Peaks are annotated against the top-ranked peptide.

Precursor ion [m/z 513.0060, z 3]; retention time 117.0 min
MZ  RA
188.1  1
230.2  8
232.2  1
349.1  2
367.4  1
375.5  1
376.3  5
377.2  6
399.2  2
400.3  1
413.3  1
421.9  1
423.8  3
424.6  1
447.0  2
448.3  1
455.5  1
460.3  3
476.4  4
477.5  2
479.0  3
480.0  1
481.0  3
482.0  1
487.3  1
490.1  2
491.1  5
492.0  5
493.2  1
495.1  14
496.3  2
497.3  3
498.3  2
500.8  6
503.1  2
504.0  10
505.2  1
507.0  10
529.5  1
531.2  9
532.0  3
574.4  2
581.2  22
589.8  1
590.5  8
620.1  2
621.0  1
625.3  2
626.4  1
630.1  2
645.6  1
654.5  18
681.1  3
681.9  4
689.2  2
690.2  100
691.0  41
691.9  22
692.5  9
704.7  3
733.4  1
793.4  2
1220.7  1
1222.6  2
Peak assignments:
376.3,y1 +K[TMT6plex]
423.8,y3(2+) +LK[TMT6plex]
531.2,y5(2+) +SQ
581.2,y6(2+) +V
377.2,b1 +[TMT6plex]-F
476.4,b2 +V
507.0,p-H2O(3+)
Proposed peptide: [TMT6plex]-FVSQLK[TMT6plex]K[TMT6plex] (confidence 0.95)
Modified residues: a TMT 6/10/11-plex tag on the N-terminus, a TMT 6/10/11-plex tag on K6 and a TMT 6/10/11-plex tag on K7
Chemical formula: C64[13C]12H128N13[15N]3O16
Theoretical neutral mass: 1536.0008 Da
Precursor mass error: -3.0 ppm
Share of listed intensity explained: 16%
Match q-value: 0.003
Specificity: one end was not made by the enzyme
Residues the ladder does not order: S3-Q4, L5-K6

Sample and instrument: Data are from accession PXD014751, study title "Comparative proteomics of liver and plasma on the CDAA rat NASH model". The sample was prepared from Rattus norvegicus. The sample: strain: Han Wistar (RjHan:WI); time: 12 weeks on diet; diet: CDAA and CSAA animals mixed in one TMT plex. Digestion: trypsin. The peptide ions were fragmented by CID; the mass spectrometer was Orbitrap Fusion Lumos. Fragment masses are of low resolution, good to about 0.5 m/z.